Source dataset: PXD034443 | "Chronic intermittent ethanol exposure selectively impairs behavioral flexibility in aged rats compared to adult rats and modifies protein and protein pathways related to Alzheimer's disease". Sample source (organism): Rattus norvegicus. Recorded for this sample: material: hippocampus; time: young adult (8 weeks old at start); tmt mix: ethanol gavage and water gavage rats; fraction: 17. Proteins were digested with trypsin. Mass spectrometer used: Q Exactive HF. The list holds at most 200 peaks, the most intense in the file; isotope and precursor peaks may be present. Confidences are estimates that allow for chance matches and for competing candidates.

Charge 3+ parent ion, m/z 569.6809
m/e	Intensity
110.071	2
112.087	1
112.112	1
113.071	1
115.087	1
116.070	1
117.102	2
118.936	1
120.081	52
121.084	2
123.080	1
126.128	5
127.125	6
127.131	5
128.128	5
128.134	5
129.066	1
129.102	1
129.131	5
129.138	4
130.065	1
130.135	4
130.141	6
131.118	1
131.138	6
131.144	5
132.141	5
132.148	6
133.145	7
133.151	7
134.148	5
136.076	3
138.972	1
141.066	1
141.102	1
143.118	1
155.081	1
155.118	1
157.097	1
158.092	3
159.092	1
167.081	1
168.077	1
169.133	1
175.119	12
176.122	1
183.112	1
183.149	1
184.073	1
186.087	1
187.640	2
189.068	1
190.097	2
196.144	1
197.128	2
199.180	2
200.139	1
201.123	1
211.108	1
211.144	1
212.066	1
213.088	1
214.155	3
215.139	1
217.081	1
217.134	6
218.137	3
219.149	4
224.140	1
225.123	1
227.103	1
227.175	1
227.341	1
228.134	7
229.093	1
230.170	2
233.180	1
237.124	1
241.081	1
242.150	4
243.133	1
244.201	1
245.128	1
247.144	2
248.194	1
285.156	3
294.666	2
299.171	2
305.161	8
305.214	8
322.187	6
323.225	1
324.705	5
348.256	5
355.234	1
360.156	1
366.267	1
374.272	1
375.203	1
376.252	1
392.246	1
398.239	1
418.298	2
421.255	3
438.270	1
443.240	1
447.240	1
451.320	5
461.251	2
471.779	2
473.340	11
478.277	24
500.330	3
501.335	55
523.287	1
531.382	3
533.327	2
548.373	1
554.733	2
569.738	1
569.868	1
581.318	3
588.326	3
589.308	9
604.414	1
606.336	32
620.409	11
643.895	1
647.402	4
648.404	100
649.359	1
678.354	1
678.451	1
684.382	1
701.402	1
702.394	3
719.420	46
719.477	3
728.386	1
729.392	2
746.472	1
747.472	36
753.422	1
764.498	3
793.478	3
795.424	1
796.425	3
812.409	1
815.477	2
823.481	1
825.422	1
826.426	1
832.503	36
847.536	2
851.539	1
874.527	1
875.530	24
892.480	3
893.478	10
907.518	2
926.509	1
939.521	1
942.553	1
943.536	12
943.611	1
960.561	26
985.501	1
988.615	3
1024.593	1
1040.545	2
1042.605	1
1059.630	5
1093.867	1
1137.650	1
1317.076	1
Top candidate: [+304.2071]-PVFVQLLQGVFR
Confidence in the match: confident
Also possible: none in contention
Molecular formula: C76[13C]7H132N18[15N]2O18 | Calculated monoisotopic mass: 1706.0204 Da | Intensity explained: 81% | Backbone bonds with an ion: 10 of 11 | Source protein: Inositol 1,4,5-trisphosphate-gated calcium channel ITPR1 (Itpr1, P29994) | Protein positions: 1507-1518 | Protein's organism: Rattus norvegicus | Measured neutral mass: 1706.021 Da
Peak annotations: 175.12 (y1), 322.19 (y2), 421.26 (y3), 478.28 (y4), 606.34 (y5), 719.42 (y6), 832.50 (y7), 960.56 (y8), 1059.63 (y9), 501.34 (b2), 648.40 (b3), 747.47 (b4), 875.53 (b5), 988.62 (b6), 158.09 (y1-NH3), 305.16 (y2-NH3), 461.25 (y4-NH3), 589.31 (y5-NH3), 702.39 (y6-NH3), 815.48 (y7-NH3), 943.54 (y8-NH3), 1042.61 (y9-NH3), 374.27 (a1), 473.34 (a2), 620.41 (a3), 719.48 (a4), 847.54 (a5), 129.10 (GV-CO internal), 157.10 (GV internal), 186.09 (QG internal), 199.18 (LL-CO internal), 200.14 (VQ-CO internal), 214.16 (QL-CO internal), 219.15 (VF-CO internal), 227.18 (LL internal), 228.13 (VQ internal), 242.15 (QL internal), 247.14 (VF internal), 285.16 (QGV internal), 299.17 (LQG internal), 355.23 (QLL internal), 375.20 (FVQ internal), 398.24 (LQGV internal), 112.09 (imm(R-NH3)), 120.08 (imm(F)), 305.21 (tag ion), 126.13 (reporter ion), 127.13 (reporter ion), 127.13 (reporter ion), 128.13 (reporter ion), 128.13 (reporter ion), 129.13 (reporter ion), 129.14 (reporter ion), 130.14 (reporter ion), 130.14 (reporter ion), 131.14 (reporter ion), 131.14 (reporter ion), 132.14 (reporter ion), 132.15 (reporter ion), 133.15 (reporter ion), 133.15 (reporter ion), 134.15 (reporter ion), 121.08 (imm(F) isotope), 176.12 (y1 isotope)